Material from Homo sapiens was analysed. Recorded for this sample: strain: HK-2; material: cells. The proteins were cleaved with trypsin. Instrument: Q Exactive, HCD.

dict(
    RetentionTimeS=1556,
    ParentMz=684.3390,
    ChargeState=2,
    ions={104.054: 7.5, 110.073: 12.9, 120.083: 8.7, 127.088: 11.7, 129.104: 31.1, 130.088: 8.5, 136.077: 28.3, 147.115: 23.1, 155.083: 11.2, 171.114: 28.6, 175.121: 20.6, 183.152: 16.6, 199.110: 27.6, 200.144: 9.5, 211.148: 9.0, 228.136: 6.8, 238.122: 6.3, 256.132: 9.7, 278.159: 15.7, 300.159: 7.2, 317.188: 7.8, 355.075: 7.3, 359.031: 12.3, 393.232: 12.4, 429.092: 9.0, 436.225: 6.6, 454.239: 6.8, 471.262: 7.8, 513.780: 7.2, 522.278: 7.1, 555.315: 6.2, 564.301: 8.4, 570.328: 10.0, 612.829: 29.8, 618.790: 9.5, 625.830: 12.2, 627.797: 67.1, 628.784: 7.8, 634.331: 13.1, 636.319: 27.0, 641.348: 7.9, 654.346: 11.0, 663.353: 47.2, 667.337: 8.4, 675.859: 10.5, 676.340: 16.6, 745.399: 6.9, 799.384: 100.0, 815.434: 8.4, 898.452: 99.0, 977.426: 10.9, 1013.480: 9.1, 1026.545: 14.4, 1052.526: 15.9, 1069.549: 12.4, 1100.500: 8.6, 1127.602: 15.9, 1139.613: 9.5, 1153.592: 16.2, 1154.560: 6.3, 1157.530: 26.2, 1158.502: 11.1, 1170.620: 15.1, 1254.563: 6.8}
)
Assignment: LPGSSENEYIMK (confidence 0.99)
Formula: C59H94N14O21S
Error: +14.3 ppm
Cleavages seen: 7 of 11
Protein's organism: Homo sapiens
Peptide ends: one end was not made by the enzyme
Order not fixed by the main ion series: S5-Y9
Fragment annotation: 104.054 -> imm(M), 129.104 -> y1-H2O, 130.088 -> y1-NH3, 136.077 -> imm(Y), 147.115 -> y1, 183.152 -> a2, 211.148 -> b2, 278.159 -> y2, 618.790 -> y11-H2O++, 627.797 -> y11++, 977.426 -> b9, 1013.480 -> y8, 1100.500 -> y9, 1157.530 -> y10, 1254.563 -> y11